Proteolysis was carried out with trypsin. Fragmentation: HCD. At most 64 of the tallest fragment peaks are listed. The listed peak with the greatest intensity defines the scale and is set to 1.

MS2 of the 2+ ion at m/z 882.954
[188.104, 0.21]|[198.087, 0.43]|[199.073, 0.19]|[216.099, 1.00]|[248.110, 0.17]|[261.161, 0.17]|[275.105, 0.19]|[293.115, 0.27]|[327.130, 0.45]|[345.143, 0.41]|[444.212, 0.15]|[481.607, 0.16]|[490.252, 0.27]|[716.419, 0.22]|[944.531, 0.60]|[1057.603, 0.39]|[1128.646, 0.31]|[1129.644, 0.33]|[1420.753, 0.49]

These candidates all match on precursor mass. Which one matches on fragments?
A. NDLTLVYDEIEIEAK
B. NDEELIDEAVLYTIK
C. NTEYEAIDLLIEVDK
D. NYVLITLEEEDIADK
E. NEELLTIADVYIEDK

C, namely NTEYEAIDLLIEVDK.

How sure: 0.99
Matched peaks:
| m/z | ion |
|---|---|
| 188.104 | a2 |
| 198.087 | b2-H2O |
| 199.073 | b2-NH3 |
| 216.099 | b2 |
| 275.105 | internal-EY-H2O |
| 293.115 | internal-EY |
| 327.130 | b3-H2O |
| 345.143 | b3 |
| 490.252 | y4 |
| 716.419 | y6 |
| 944.531 | y8 |
| 1057.603 | y9 |
| 1128.646 | y10 |
| 1129.644 | y10 isotope |
| 1420.753 | y12 |